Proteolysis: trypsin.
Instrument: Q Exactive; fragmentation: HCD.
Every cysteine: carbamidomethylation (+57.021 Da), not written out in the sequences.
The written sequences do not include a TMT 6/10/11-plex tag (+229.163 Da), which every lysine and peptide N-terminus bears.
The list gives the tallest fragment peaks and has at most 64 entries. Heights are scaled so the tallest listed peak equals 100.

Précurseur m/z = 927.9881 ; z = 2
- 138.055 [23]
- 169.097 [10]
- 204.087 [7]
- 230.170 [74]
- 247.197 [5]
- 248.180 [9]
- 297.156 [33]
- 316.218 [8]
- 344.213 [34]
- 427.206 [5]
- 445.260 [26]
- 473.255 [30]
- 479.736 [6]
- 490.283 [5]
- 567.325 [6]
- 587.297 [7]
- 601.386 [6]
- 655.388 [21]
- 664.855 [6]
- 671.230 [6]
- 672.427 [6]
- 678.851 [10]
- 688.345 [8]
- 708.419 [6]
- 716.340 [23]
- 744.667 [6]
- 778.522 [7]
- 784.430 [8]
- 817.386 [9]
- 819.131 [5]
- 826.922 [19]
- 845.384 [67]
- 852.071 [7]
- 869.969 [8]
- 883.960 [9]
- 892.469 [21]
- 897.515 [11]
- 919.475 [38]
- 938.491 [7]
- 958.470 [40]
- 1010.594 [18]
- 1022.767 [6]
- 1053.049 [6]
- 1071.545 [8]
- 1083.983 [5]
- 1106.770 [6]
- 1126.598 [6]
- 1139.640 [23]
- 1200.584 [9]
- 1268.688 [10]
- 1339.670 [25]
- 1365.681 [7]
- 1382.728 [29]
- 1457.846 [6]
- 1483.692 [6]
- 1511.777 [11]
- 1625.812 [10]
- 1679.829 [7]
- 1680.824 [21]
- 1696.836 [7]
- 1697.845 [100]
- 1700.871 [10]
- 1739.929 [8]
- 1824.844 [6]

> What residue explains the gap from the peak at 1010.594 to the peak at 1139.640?
The peaks are 129.046 apart, matching glutamate (E) with residue mass 129.043.

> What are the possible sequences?
NENEEILERPAQLA (0.99)

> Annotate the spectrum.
{"int PA": 169.097, "cleaved tag": 230.170, "int PAQ": 297.156, "a1": 316.218, "b1": 344.213, "a2": 445.260, "b2": 473.255, "b3": 587.297, "y6": 655.388, "b9²⁺": 678.851, "a4": 688.345, "b4": 716.340, "y7": 784.430, "a5": 817.386, "b12²⁺": 826.922, "b5": 845.384, "y8": 897.515, "prec-NH3²⁺": 919.475, "b6": 958.470, "y9": 1010.594, "b7": 1071.545, "y10": 1139.640, "b8": 1200.584, "y11": 1268.688, "b9-NH3": 1339.670, "y12": 1382.728, "y13": 1511.777}

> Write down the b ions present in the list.
b1, b2, b3, b4, b5, b6, b7, b8, b9 and b12.

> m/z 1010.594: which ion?
m/z 1010.594 = y9; the last 9 residues (ILERPAQLA), charge 1+.